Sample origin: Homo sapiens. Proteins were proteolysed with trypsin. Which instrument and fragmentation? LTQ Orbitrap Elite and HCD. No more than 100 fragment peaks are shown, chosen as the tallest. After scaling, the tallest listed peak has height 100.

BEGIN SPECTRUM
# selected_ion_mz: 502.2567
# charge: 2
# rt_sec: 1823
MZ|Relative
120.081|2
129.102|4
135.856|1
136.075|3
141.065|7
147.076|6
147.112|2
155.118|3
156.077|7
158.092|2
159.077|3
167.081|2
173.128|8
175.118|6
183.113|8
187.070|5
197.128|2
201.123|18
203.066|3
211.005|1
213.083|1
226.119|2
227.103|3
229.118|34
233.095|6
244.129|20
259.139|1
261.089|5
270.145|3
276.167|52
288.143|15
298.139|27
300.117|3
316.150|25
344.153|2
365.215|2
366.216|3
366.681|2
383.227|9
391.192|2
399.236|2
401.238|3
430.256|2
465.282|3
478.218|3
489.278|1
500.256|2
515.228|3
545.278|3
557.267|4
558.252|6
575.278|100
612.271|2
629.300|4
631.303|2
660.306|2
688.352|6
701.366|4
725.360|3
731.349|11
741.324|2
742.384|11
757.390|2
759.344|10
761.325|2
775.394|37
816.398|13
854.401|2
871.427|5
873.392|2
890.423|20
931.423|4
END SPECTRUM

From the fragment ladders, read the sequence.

The precursor, m/z 502.2567 with charge state 2+, has neutral mass 1002.499 Da.

y ladder (C-terminus first), start = water + proton (19.018):
y1 175.118: +156.100 = R
y2 276.167: +101.049 = T
y3 391.192: +115.025 = D
y4 478.218: +87.026 = S
y5 575.278: +97.060 = P
y7 775.394: +200.116 = perhaps L/I + S, or T + V (order unknown)
y8 890.423: +115.029 = D
Last y ion to whole peptide (MH+): 113.08 = L/I

b ladder (N-terminus first), start = proton (1.007):
b2 229.118: +228.111 = perhaps D + L/I, or E + V, or M + P (order unknown)
b3 316.150: +87.032 = S

The complement of y 575.278 lies 113.09 from b 316.150: L/I

Record: peptide LDSLPSDTR, matched; mass 1002.498 Da, calculated. Telling L from I takes more than these masses.

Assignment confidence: very high, 99%
Fragment ions:
y5+: 575.278
y2+: 276.167
y7+: 775.394
b2+: 229.118
b3-H2O+: 298.139
b3+: 316.150
y8+: 890.423
a2+: 201.123
y5++: 288.143
y5-NH3+: 558.252
y1+: 175.118
y5-H2O+: 557.267
y4+: 478.218
internal PSD: 300.117
internal DS: 203.066
y3+: 391.192
y7-H2O+: 757.390
y8-NH3+: 873.392
y1-NH3+: 158.092
y2-NH3+: 259.139